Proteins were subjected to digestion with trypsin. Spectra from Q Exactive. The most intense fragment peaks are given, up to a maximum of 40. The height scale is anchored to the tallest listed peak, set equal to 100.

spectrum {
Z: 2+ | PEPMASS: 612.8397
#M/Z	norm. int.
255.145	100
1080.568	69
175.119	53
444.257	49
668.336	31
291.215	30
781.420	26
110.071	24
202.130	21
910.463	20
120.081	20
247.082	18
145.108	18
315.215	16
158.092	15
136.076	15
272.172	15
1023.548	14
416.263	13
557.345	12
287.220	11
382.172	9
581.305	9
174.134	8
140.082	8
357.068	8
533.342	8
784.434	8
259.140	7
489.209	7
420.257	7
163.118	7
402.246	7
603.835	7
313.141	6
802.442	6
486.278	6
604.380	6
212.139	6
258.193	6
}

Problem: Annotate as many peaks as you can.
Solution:
* 175.119 = y1 +R
* 581.305 = y5
* 668.336 = y6 +S
* 781.420 = y7 +I
* 910.463 = y8 +E
* 1023.548 = y9 +L
* 202.130 = b1 +(+144.10)-G
* 315.215 = b2 +L
* 444.257 = b3 +E
* 557.345 = b4 +I
* 802.442 = b7 +SGT
* 158.092 = y1-NH3
* 259.140 = y2-NH3
* 784.434 = b7-H2O
* 174.134 = a1
* 287.220 = a2
* 416.263 = a3
* 603.835 = precursor-H2O++
* 120.081 = immonium F
* 145.108 = whole tag

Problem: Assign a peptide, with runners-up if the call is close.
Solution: (+144.10)-GLEISGTFTR (confidence 0.99)